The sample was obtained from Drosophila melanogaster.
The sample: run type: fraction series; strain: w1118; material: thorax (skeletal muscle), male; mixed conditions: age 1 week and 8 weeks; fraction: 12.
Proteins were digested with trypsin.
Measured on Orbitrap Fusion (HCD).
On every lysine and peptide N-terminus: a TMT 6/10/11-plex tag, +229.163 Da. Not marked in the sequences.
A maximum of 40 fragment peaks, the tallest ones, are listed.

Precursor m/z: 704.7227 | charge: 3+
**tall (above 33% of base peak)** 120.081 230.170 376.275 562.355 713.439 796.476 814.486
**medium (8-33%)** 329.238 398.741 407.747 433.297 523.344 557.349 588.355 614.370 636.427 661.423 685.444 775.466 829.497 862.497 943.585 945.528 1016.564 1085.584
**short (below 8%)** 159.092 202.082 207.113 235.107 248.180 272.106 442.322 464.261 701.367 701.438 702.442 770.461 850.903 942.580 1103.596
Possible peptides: {"VIDGVTMASFSNVWK": "very strong"}
Formula: C91[13C]8H156N20[15N]2O26S
Monoisotopic mass: 2111.1491 Da
Backbone bonds with an ion: 14 of 14
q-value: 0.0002
Peak assignments: 562.355 [y2], 376.275 [y1], 814.486 [b6], 713.439 [b5], 230.170 [tag ion], 796.476 [b6-18], 120.081 [imm. F], 557.349 [b3], 614.370 [b4], 862.497 [y5], 1085.584 [b9-18], 661.423 [y3], 685.444 [a5], 945.528 [b7], 1016.564 [b8], 775.466 [y4], 329.238 [b1], 159.092 [imm. W], 442.322 [b2], 207.113 [internal SF-28], 1103.596 [b9], 235.107 [internal SF], 202.082 [internal SN]